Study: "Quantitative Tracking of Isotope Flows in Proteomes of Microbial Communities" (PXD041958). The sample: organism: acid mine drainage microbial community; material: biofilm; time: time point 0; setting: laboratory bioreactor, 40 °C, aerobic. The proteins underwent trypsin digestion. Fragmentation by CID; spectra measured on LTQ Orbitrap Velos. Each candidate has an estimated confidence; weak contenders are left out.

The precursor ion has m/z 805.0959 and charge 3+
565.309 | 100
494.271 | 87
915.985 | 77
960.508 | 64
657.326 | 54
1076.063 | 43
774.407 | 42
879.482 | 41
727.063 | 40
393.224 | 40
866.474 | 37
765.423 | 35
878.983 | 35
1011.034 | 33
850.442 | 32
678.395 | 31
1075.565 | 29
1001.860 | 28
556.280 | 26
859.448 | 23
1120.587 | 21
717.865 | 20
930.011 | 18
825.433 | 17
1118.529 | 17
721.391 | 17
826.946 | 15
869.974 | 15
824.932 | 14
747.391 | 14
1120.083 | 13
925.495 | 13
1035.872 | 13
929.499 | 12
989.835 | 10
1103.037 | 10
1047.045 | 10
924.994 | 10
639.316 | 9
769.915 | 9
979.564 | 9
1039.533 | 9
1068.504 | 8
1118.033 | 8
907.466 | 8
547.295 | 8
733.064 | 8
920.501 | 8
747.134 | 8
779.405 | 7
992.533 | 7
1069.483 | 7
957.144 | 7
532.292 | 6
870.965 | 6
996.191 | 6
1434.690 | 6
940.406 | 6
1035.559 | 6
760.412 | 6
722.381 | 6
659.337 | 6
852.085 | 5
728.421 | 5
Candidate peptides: {"ICPIETPEGPNIGLITSLATFAR": 0.90}
Modifications: none
Chemical formula: C108H177N27O33S
Monoisotopic mass: 2412.2723 Da
Precursor error: -2.7 ppm
Backbone bonds with an ion: 10 of 22
Peak assignments: 393.22 [y(3)] | 494.27 [y(4)] | 547.30 [y(5)-H2O] | 556.28 [b(5)] | 565.31 [y(5)] | 639.32 [b(6)-H2O] | 657.33 [b(6)] | 678.40 [y(6)] | 728.42 [y(14)-H2O(2+)] | 733.06 [y(21)(3+)] | 765.42 [y(7)] | 866.47 [y(8)] | 869.97 [y(17)-H2O(2+)] | 878.98 [y(17)(2+)] | 879.48 [y(17)(2+) isotope] | 920.50 [y(18)-H2O(2+)] | 929.50 [y(18)(2+)] | 979.56 [y(9)]